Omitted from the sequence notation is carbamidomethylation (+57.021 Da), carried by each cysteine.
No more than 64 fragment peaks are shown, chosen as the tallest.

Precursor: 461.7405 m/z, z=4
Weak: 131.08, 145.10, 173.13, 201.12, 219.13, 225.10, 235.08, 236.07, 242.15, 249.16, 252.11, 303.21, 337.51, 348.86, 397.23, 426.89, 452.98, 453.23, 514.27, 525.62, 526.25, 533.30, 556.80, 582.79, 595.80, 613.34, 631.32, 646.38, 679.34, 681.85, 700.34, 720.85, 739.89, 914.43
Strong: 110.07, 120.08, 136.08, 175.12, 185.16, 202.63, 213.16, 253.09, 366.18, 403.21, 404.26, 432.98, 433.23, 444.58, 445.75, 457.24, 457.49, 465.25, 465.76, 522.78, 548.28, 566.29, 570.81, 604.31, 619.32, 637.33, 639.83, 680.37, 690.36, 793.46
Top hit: DHLVTAYNHLFETKR
Confidence: secure, 99%
Mods: none
Calculated mass: 1842.9377 Da
Intensity explained: 85%
Bond coverage: 14 of 14
Protein: Peptidyl-prolyl cis-trans isomerase FKBP3 (FKBP3, Q00688)
Order not shown by the fragments: none
Marked peaks: 690.36 y11(2+), 253.09 b2, 639.83 y10(2+), 604.31 y9(2+), 136.08 imm. Y, 366.18 b3, 202.63 y3(2+), 522.78 y8(2+), 457.49 precursor-17(4+), 465.25 b4, 457.24 precursor-18(4+), 465.76 y7(2+), 185.16 int LV-28, 548.28 b5-18, 680.37 y5, 619.32 b6-18, 110.07 imm. H, 403.21 y9(3+), 566.29 b5, 793.46 y6, 213.16 int LV, 404.26 y3, 637.33 b6, 432.98 y14(4+), 175.12 y1, 433.23 y14(4+) 13C, 120.08 imm. F, 225.10 a2, 397.23 y6(2+), 595.80 y9-17(2+), 526.25 b9(2+), 533.30 y4, 681.85 y11-17(2+), 631.32 y10-17(2+), 739.89 y12(2+), 348.86 y8(3+), 426.89 y10(3+), 582.79 b10(2+), 720.85 b12(2+), 514.27 y8-17(2+), 303.21 y2, 252.11 int NH, 173.13 int VT-28, 235.08 b2-18, 914.43 b8, 201.12 int VT

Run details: Organism(s): Homo sapiens. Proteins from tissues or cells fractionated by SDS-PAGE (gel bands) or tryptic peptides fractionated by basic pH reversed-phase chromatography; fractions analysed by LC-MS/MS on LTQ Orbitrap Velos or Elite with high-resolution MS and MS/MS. Sample details: clinical group: histologically normal; time: fetal; material: heart; extract: SDS-PAGE gel protein fractionation; method: gel fractionation, LTQ Orbitrap Velos; fraction: 18. The proteins were cleaved with trypsin. Ion dissociation was performed by HCD.